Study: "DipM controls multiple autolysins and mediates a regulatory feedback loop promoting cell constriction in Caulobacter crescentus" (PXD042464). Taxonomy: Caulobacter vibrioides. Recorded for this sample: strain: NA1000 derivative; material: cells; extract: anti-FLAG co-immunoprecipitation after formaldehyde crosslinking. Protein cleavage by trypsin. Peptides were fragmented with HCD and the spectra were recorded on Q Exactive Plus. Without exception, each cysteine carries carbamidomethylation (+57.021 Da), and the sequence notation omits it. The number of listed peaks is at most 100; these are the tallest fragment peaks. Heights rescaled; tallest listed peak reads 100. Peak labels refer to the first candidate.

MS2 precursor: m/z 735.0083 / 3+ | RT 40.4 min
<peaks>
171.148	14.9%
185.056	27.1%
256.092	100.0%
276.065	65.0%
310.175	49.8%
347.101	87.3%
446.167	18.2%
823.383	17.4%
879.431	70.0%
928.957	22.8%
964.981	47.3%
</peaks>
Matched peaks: [(310.175, "y2 +YK"), (879.431, "y15^2"), (928.957, "y16^2 +V"), (276.065, "b2 +DC"), (347.101, "b3 +A"), (446.167, "b4 +V")]
ID: DCAVIAEMDGRVEFGKDYK
Probability correct: 60%
Could also be: nothing close